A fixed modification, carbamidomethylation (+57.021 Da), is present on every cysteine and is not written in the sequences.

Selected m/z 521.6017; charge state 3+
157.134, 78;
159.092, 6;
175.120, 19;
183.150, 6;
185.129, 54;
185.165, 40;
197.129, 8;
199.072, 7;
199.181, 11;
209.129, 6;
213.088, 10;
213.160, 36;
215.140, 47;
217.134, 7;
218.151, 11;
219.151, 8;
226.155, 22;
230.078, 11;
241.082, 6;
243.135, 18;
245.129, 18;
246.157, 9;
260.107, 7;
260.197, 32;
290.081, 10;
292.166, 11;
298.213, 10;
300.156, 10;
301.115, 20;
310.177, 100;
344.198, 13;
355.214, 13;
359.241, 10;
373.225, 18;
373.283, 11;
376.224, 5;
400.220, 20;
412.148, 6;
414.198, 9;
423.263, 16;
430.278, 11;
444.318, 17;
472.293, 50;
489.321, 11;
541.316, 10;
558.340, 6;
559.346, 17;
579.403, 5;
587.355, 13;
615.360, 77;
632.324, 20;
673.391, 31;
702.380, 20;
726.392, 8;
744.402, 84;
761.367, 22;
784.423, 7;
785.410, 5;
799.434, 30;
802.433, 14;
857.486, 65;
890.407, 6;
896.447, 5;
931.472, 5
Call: KPFVCEENDALLK - confident
Mods: only the fixed ones
Theoretical neutral mass: 1561.7810 Da
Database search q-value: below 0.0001
Source protein: C-type lectin (767624, Q06FJ6)
Protein positions: 195-207
Neutral mass: 1561.783 Da
Order taken from the database: K1-P2, L12-K13
Labelled peaks:
m/z 260.20: y2+
m/z 373.28: y3+
m/z 444.32: y4+
m/z 559.35: y5+
m/z 673.39: y6+
m/z 802.43: y7+
m/z 931.47: y8+
m/z 226.16: b2+
m/z 373.23: b3+
m/z 472.29: b4+
m/z 632.32: b5+
m/z 761.37: b6+
m/z 890.41: b7+
m/z 784.42: y7-H2O+
m/z 785.41: y7-NH3+
m/z 209.13: b2-NH3+
m/z 355.21: b3-H2O+
m/z 300.16: int. DAL
m/z 301.12: int. NDA
m/z 344.20: int. PFV
m/z 414.20: int. NDAL
Probably co-isolated: ALLEGQALAR, charge 2, m/z 521.31; its peaks: y1+ 175.12, b2+ 185.13, y2+ 246.16, b3+ 298.21, y3+ 359.24, y4+ 430.28, y5+ 558.34, y6+ 615.36, y7+ 744.40, y8+ 857.49

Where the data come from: The sample material stems from Bombyx mori. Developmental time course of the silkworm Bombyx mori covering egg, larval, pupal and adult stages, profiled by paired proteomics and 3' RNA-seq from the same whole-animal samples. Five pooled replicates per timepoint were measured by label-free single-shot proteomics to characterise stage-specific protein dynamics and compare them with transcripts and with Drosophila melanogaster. Conditions of this sample: material: whole animal; time: pupa, day 3 post-pupation; stage: pupa. The proteins were cleaved with trypsin. Instrument: Orbitrap Exploris 480; fragmentation: HCD.